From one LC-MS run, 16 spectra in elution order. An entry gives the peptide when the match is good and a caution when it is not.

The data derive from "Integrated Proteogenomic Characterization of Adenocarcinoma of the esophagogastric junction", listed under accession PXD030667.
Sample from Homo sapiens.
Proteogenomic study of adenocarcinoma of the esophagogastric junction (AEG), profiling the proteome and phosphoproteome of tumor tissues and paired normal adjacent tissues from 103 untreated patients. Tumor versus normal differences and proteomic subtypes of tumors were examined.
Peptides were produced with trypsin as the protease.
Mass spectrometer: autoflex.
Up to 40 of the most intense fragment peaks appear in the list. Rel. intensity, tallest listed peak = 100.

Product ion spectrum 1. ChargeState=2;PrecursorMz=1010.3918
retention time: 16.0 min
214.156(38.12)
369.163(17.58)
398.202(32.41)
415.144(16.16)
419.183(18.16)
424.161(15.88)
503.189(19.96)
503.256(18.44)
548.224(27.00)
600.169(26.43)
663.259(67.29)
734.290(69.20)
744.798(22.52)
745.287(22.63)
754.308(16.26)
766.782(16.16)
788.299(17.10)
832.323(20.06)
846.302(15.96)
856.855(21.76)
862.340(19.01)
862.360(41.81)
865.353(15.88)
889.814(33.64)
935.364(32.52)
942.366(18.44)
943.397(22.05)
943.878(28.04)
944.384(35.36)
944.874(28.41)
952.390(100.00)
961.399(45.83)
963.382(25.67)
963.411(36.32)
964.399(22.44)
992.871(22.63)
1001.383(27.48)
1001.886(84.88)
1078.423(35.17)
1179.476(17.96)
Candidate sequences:
1) QLSSSS[+79.9663]GNTDTQADEDER (0.40)
2) QLSSS[+79.9663]SGNTDTQADEDER (0.30)
3) QLSS[+79.9663]SSGNTDTQADEDER (0.25)
The site of the modification is ambiguous.
Neutral mass: 2018.769 Da
Peaks accounted for, taking the likeliest candidate:
214.156 → a2
398.202 → b4-H2O
419.183 → y3
548.224 → y4
663.259 → y5
734.290 → y6
846.302 → y15++
862.360 → y7
889.814 → y16++
942.366 → b9
961.399 → p-H3PO4++
963.411 → y8
1001.383 → p-H2O++
1001.886 → p-NH3++
1078.423 → y9
1179.476 → y10

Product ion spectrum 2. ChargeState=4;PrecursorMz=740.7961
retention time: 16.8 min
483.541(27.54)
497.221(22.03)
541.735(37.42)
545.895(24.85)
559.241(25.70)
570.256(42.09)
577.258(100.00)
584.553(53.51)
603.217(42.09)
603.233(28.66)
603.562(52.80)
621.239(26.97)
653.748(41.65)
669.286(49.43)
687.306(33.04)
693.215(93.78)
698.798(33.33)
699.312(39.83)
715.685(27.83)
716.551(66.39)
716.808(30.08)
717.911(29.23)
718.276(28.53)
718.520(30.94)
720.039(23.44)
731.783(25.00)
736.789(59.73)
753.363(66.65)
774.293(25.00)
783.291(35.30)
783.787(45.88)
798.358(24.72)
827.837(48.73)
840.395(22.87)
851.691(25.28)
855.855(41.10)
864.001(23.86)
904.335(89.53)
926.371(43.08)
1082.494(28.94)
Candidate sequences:
1) SPEGPREEEAAGGEEES[+79.9663]PDSSPHGEASR (0.85)
Modified residues: phosphorylation on S17 | Neutral mass: 2959.155 Da
Peaks accounted for:
497.221 → b9-H2O++
541.735 → b10++
570.256 → y11++
577.258 → b11++
603.233 → y17+++
603.562 → y17+++ M+1
653.748 → y12++
669.286 → y13-H3PO4++
698.798 → b14++
718.276 → y13++
753.363 → b7
774.293 → y14-NH3++
827.837 → b16++
840.395 → y8
864.001 → y24+++
904.335 → y17++
1082.494 → b10

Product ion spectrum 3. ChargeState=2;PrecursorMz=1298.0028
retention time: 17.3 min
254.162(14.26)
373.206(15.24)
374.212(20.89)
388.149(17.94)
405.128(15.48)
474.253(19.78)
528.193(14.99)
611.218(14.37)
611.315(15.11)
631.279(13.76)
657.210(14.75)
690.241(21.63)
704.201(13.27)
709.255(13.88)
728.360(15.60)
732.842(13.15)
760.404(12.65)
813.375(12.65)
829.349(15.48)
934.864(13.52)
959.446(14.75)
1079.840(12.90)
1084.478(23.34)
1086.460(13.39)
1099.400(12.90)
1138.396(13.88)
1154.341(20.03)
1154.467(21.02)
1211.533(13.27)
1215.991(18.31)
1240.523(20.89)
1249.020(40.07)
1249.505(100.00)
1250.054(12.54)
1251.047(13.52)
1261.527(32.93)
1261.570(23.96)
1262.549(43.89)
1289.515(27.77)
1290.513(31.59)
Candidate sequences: no confident match
Neutral mass: 2593.991 Da

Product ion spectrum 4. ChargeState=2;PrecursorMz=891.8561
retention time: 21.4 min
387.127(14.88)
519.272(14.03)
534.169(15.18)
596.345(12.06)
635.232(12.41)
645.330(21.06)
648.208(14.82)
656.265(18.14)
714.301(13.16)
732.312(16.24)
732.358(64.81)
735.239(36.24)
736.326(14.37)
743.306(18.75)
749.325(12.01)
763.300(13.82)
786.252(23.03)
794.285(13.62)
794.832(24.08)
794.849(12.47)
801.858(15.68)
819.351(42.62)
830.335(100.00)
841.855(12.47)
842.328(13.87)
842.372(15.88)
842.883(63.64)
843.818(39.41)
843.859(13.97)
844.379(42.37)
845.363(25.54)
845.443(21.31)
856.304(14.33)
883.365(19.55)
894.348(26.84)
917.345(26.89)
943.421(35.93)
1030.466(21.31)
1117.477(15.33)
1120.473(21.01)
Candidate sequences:
1) EQM[+15.9949]M[+15.9949]NSSISSGSGS[+79.9663]LR (0.50)
2) EQM[+15.9949]M[+15.9949]NSSISSGS[+79.9663]GSLR (0.35)
The site of the modification is ambiguous.
Neutral mass: 1781.698 Da
Peaks accounted for, taking the likeliest candidate:
387.127 → b3-H2O
534.169 → b4-H2O
645.330 → y7-H3PO4
648.208 → b5-H2O
656.265 → y6
714.301 → y14-H3PO4++
732.358 → y8-H3PO4
735.239 → b6-H2O
743.306 → y7
763.300 → y14++
830.335 → y8
845.443 → y9-H3PO4
943.421 → y9
1030.466 → y10
1117.477 → y11

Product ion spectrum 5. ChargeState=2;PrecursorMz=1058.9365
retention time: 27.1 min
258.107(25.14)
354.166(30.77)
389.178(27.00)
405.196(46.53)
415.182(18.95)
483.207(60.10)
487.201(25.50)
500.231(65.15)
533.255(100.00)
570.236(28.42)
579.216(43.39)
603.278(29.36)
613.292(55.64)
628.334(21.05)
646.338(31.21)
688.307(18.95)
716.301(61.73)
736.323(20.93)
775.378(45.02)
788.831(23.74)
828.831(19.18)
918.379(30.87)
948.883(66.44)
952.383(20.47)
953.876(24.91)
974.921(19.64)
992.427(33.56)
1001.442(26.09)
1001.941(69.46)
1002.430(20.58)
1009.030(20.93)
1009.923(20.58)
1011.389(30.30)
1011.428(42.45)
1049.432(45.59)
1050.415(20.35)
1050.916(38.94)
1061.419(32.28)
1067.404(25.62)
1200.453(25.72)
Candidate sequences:
1) QEIESETTS[+79.9663]EEQIQEEK (0.50)
2) QEIESETT[+79.9663]SEEQIQEEK (0.25)
3) QEIESET[+79.9663]TSEEQIQEEK (0.15)
The site of the modification is ambiguous.
Neutral mass: 2115.858 Da
Peaks accounted for, taking the likeliest candidate:
258.107 → b2
354.166 → b3-NH3
405.196 → y3
483.207 → b4-NH3
500.231 → b4
533.255 → y4
570.236 → b5-NH3
628.334 → y5-H2O
646.338 → y5
688.307 → a6
716.301 → b6
1050.415 → p-NH3++
1050.916 → p-NH3++ M+1

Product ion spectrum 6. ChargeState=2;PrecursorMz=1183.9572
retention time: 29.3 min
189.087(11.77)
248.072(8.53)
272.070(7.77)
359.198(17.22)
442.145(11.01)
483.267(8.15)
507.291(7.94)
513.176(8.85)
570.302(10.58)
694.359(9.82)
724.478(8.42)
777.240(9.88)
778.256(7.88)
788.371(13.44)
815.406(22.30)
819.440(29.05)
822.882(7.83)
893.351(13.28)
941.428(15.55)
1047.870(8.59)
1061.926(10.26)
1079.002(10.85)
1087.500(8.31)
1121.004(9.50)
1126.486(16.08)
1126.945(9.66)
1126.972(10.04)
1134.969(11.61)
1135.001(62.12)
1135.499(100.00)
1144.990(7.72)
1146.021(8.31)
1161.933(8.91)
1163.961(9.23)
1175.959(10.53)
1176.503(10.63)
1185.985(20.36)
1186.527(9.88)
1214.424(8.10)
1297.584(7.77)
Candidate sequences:
1) DMAEC[+57.0215]ST[+79.9663]PLPEDC[+57.0215]SPTHSPR (0.65)
2) DMAEC[+57.0215]S[+79.9663]TPLPEDC[+57.0215]SPTHSPR (0.15)
3) DMAEC[+57.0215]STPLPEDC[+57.0215]S[+79.9663]PTHSPR (0.05)
The site of the modification is ambiguous.
Neutral mass: 2365.900 Da
Peaks accounted for, taking the likeliest candidate:
359.198 → y3
694.359 → y6
777.240 → b7-H3PO4
788.371 → y14-H3PO4++
941.428 → y8
1134.969 → p-H3PO4++

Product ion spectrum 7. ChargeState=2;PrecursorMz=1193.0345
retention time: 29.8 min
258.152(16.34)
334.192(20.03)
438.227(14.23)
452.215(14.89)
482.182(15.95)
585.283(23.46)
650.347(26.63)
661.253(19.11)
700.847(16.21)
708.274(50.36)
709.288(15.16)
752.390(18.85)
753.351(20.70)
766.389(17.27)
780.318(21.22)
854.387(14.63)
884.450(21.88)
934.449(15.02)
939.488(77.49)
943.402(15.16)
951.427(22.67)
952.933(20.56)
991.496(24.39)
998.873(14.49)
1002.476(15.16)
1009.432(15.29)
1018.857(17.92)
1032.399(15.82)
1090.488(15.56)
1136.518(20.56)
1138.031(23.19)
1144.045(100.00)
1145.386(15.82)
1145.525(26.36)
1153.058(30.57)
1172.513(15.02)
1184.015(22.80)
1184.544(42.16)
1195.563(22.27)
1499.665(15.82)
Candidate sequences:
1) TRGS[+79.9663]PEPSPEAAADGPTVSPPER (0.55)
Neutral mass: 2384.054 Da
Peaks accounted for:
258.152 → b2
482.182 → b4
708.274 → b6
939.488 → y9
1144.045 → p-H3PO4++
1184.015 → p-H2O++
1184.544 → p-NH3++

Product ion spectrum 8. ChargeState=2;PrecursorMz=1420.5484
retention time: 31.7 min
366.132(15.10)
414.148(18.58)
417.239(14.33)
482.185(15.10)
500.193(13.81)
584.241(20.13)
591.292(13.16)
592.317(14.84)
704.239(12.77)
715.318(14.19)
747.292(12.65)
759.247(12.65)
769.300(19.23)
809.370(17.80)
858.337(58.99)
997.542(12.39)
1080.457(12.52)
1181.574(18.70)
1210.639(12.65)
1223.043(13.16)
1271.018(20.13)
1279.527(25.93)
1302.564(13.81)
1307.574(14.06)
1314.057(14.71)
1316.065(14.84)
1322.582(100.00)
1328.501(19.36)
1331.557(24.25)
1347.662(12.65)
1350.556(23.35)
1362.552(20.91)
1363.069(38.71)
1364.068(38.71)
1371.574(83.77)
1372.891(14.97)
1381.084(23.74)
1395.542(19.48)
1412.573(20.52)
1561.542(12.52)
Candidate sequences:
1) SPDEATAADQESEDDLSAS[+79.9663]RTS[+79.9663]LER (0.25)
2) SPDEATAADQESEDDLS[+79.9663]ASRTS[+79.9663]LER (0.20)
3) SPDEATAADQESEDDLS[+79.9663]AS[+79.9663]RTSLER (0.10)
4) SPDEATAADQESEDDLSASRT[+79.9663]S[+79.9663]LER (0.10)
The site of the modification is ambiguous.
Neutral mass: 2839.082 Da
Peaks accounted for, taking the likeliest candidate:
417.239 → y3
482.185 → b5-H2O
500.193 → b5
584.241 → y4
858.337 → b9
1279.527 → y10
1328.501 → y23++
1561.542 → b15

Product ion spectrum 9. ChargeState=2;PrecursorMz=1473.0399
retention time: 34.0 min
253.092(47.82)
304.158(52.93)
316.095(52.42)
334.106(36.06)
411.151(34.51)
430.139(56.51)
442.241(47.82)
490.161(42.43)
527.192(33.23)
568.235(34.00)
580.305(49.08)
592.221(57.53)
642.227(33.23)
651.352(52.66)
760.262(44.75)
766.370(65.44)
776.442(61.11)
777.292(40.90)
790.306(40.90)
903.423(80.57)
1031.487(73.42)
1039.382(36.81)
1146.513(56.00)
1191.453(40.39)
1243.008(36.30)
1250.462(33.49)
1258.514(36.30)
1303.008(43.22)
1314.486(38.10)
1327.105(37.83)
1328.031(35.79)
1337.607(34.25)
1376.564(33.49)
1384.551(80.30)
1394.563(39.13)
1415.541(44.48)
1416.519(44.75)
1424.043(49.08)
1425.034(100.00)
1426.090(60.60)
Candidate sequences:
1) EGM[+15.9949]NPSYDEYADS[+79.9663]DEDQHDAYLER (0.80)
2) EGM[+15.9949]NPS[+79.9663]YDEYADSDEDQHDAYLER (0.05)
The site of the modification is ambiguous.
Neutral mass: 2944.065 Da
Peaks accounted for, taking the likeliest candidate:
253.092 → internal-HD
304.158 → y2
316.095 → b3-H2O
334.106 → b3
430.139 → b4-H2O
527.192 → b5-H2O
568.235 → b6-CH4SO
580.305 → y4
592.221 → internal-PSYDE
651.352 → y5
766.370 → y6
777.292 → b7-H2O
903.423 → y7
1031.487 → y8
1039.382 → b9
1146.513 → y9
1258.514 → y10-NH3
1424.043 → p-H3PO4++

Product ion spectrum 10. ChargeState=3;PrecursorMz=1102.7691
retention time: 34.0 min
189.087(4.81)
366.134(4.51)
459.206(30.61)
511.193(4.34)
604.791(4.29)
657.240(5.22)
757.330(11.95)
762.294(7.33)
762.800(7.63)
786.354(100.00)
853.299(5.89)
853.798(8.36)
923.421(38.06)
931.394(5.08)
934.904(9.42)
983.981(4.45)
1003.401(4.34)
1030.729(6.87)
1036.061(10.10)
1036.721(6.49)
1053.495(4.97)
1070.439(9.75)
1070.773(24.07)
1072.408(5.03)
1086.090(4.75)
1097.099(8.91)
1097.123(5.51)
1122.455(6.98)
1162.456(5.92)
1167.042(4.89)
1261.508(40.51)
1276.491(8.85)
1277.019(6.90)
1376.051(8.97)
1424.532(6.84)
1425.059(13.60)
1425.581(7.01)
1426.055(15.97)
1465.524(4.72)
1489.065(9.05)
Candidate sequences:
1) TVEEPSNPEASSSTSVT[+79.9663]PDVS[+79.9663]DNEPDHYR (0.15)
2) TVEEPSNPEASSSTS[+79.9663]VTPDVS[+79.9663]DNEPDHYR (0.05)
3) TVEEPS[+79.9663]NPEASSSTSVTPDVS[+79.9663]DNEPDHYR (0.05)
4) TVEEPSNPEAS[+79.9663]SSTSVTPDVS[+79.9663]DNEPDHYR (0.05)
The site of the modification is ambiguous.
Neutral mass: 3305.285 Da
Peaks accounted for, taking the likeliest candidate:
459.206 → b4
757.330 → b7
762.294 → y12++
762.800 → y12++ M+1
1036.061 → y27+++
1097.099 → p-NH3+++
1162.456 → y20++
1376.051 → y24++
1424.532 → y25++
1425.581 → y12-H3PO4
1489.065 → y26++

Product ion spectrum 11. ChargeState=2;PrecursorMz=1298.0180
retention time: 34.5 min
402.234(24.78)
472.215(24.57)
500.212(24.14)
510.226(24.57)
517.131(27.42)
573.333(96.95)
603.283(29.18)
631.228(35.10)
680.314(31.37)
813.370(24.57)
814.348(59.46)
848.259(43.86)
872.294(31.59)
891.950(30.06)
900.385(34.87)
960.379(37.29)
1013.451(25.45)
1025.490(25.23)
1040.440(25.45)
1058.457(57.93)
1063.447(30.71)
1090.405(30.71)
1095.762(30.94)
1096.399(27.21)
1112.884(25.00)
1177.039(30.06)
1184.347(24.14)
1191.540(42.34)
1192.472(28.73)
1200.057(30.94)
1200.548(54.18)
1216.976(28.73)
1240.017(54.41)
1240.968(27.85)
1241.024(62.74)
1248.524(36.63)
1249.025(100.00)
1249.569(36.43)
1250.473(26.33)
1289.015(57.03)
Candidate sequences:
1) HTGMASIDSSAPETTS[+79.9663]DSS[+79.9663]PTLSR (0.20)
2) HTGMASIDSSAPETTSDS[+79.9663]S[+79.9663]PTLSR (0.20)
3) HTGMASIDSSAPET[+79.9663]TSDSS[+79.9663]PTLSR (0.05)
4) HTGMASIDSSAPETT[+79.9663]SDSS[+79.9663]PTLSR (0.05)
The site of the modification is ambiguous.
Neutral mass: 2594.021 Da
Peaks accounted for, taking the likeliest candidate:
573.333 → y5
680.314 → b7-H2O
813.370 → b8
900.385 → b9
1040.440 → b11-H2O
1058.457 → b11
1249.025 → p-H3PO4++
1289.015 → p-H2O++

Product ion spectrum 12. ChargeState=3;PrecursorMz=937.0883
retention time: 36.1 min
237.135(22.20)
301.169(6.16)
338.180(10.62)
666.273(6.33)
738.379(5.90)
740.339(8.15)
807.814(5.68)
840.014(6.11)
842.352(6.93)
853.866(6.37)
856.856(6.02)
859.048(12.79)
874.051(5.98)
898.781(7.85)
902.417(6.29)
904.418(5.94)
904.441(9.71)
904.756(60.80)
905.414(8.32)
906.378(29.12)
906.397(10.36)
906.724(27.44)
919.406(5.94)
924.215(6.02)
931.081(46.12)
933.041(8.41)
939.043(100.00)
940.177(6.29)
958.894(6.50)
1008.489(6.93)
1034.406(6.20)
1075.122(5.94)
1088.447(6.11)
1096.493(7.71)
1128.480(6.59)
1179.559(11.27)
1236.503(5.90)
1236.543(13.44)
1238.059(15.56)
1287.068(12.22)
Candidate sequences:
1) VHTPSGAVEEC[+57.0215]YVSELDS[+79.9663]DKHTIR (0.20)
2) VHTPSGAVEEC[+57.0215]YVS[+79.9663]ELDSDKHTIR (0.15)
3) VHTPSGAVEEC[+57.0215]YVSELDSDKHT[+79.9663]IR (0.10)
4) VHTPS[+79.9663]GAVEEC[+57.0215]YVSELDSDKHTIR (0.05)
The site of the modification is ambiguous.
Neutral mass: 2808.243 Da
Peaks accounted for, taking the likeliest candidate:
237.135 → b2
338.180 → b3
740.339 → y12++
919.406 → y7-NH3
931.081 → p-H2O+++
1236.543 → y21++
1287.068 → y22++

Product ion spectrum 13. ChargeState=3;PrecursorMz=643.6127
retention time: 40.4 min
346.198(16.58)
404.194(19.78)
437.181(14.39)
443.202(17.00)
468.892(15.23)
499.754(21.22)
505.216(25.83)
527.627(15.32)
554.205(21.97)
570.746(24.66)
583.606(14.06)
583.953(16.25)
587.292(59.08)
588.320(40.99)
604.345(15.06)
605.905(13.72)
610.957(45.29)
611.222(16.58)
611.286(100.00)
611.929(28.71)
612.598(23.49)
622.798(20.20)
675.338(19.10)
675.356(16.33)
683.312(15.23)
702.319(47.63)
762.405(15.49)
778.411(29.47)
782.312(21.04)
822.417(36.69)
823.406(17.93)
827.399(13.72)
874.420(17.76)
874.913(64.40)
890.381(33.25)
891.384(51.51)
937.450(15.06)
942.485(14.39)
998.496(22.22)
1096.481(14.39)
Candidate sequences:
1) S[+79.9663]HKDDSELDFSALC[+57.0215]PK (0.75)
2) SHKDDS[+79.9663]ELDFSALC[+57.0215]PK (0.15)
The site of the modification is ambiguous.
Neutral mass: 1927.816 Da
Peaks accounted for, taking the likeliest candidate:
404.194 → y3
505.216 → b9-H3PO4++
554.205 → b9++
588.320 → y5
610.957 → p-H3PO4+++
675.356 → y6
822.417 → y7
937.450 → y8

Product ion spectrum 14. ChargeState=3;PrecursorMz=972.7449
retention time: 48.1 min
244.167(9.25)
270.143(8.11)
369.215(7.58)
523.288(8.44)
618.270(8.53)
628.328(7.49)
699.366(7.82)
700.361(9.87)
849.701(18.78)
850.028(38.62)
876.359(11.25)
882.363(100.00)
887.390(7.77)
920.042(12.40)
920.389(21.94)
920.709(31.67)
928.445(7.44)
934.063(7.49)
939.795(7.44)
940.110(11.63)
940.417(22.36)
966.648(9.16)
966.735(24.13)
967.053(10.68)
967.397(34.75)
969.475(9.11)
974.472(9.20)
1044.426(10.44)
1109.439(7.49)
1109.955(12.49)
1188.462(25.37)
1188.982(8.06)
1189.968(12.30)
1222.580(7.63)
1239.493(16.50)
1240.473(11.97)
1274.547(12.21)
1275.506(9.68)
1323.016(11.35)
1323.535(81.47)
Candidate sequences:
1) TGLPATSAMDEGLTSGHSDWSVGSEES[+79.9663]K (0.30)
2) TGLPATSAMDEGLTSGHSDWSVGS[+79.9663]EESK (0.20)
3) TGLPATSAMDEGLTSGHSDWS[+79.9663]VGSEESK (0.05)
The site of the modification is ambiguous.
Neutral mass: 2915.213 Da
Peaks accounted for, taking the likeliest candidate:
244.167 → a3
369.215 → b4
523.288 → b6-H2O
618.270 → y6-H3PO4
628.328 → b7
699.366 → b8
882.363 → y25+++
966.735 → p-H2O+++
967.053 → p-NH3+++
1109.439 → y20++
1188.462 → y22++
1323.016 → y25++

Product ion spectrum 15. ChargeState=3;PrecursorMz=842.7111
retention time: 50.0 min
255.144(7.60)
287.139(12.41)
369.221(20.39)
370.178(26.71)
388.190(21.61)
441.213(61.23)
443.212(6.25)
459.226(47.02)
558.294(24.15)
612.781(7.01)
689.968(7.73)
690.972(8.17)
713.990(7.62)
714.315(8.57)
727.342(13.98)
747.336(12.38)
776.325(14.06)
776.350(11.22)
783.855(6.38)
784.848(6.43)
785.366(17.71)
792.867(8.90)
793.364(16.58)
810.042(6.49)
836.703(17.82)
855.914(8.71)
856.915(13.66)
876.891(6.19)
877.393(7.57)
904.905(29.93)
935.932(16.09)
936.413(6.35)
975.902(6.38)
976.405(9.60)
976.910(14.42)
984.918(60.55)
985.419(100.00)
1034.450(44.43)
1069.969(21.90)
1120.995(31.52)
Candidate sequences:
1) [+42.0106]-MLTAVC[+57.0215]GSLGSQHTEAPHAS[+79.9663]PPR (0.70)
2) [+42.0106]-MLTAVC[+57.0215]GSLGSQHT[+79.9663]EAPHASPPR (0.10)
3) [+42.0106]-MLTAVC[+57.0215]GSLGS[+79.9663]QHTEAPHASPPR (0.10)
The site of the modification is ambiguous.
Neutral mass: 2525.111 Da
Peaks accounted for, taking the likeliest candidate:
255.144 → y2-NH3
287.139 → b2
369.221 → y3
370.178 → b3-H2O
388.190 → b3
441.213 → b4-H2O
459.226 → b4
558.294 → b5
727.342 → y14-H3PO4++
747.336 → y21+++
810.042 → p-H3PO4+++
836.703 → p-H2O+++
855.914 → y17-H3PO4++
904.905 → y17++
935.932 → y18-H3PO4++
975.902 → y18-H2O++
976.405 → y18-NH3++
976.910 → y18-NH3++ M+1
984.918 → y18++
985.419 → y18++ M+1
1034.450 → y19++
1069.969 → y20++

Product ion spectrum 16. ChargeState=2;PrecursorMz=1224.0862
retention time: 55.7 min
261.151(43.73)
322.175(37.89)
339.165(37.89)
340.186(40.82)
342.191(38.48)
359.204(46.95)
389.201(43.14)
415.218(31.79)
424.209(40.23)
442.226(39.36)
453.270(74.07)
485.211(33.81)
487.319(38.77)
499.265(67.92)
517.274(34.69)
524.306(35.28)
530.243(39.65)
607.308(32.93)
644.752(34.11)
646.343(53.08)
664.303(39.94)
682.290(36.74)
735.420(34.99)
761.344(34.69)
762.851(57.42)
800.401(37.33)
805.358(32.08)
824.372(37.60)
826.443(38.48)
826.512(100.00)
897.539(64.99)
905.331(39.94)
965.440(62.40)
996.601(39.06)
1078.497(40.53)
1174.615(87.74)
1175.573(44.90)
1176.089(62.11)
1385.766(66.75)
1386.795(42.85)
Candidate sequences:
1) KTWTFC[+57.0215]GT[+79.9663]PEYVAPEIILNK (0.90)
Modified residues: carbamidomethylation on C6 and phosphorylation on T8 | Neutral mass: 2446.158 Da
Peaks accounted for:
261.151 → y2
322.175 → internal-PEI-H2O
340.186 → internal-PEI
453.270 → internal-PEII
487.319 → y4
499.265 → b4-H2O
517.274 → b4
644.752 → b10++
646.343 → b5-H2O
824.372 → b6
826.512 → y7
897.539 → y8
996.601 → y9
1385.766 → y12